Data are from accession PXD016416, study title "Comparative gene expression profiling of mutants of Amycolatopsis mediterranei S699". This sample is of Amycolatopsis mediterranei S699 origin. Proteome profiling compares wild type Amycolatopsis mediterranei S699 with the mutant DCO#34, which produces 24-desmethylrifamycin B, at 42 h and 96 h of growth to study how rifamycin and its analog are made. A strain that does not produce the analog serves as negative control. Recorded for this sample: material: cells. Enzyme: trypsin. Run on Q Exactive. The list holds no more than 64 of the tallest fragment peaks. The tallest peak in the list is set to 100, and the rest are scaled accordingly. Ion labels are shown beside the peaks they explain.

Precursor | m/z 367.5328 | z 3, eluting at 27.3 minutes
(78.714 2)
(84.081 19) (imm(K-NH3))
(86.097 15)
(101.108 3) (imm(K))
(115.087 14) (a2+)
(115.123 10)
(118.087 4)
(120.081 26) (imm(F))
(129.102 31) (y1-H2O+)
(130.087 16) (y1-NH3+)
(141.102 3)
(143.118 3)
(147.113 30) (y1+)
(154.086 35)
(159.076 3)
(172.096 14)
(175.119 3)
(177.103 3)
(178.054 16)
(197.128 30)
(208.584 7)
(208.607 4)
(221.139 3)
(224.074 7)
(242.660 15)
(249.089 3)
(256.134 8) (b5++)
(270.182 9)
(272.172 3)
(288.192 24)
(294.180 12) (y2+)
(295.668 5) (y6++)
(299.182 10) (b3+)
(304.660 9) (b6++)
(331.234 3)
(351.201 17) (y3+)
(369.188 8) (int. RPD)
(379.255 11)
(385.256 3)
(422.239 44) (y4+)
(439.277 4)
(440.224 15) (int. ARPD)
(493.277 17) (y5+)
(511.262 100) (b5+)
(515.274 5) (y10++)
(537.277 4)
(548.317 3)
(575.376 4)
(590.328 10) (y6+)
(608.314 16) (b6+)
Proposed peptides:
  AARPDPAAGFK (99%)
Mods: none
Molecular formula: C49H77N15O14
Calculated monoisotopic mass: 1099.5774 Da